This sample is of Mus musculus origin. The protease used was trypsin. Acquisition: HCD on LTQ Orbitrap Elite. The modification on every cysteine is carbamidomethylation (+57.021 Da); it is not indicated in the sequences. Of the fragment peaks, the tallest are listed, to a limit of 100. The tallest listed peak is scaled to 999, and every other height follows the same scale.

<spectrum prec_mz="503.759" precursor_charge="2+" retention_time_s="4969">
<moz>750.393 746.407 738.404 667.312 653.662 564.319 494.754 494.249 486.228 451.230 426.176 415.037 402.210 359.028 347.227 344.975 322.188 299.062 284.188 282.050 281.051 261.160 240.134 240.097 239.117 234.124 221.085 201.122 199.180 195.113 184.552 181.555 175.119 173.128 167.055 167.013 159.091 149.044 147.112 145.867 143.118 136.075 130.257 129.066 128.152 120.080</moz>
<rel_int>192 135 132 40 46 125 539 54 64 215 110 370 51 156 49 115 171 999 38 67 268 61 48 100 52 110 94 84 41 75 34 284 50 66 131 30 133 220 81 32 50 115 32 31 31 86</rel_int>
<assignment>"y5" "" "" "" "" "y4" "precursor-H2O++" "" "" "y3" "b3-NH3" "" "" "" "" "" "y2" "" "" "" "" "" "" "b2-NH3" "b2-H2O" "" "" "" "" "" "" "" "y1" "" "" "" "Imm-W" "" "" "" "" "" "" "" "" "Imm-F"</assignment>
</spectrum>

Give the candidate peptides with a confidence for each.
QQWLEFR [very high, 99%]

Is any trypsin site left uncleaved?
No.

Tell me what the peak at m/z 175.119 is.
mz=175.119; ion=y1; description=the last residue (R), charge 1+

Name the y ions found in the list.
y1, y2, y3, y4 and y5.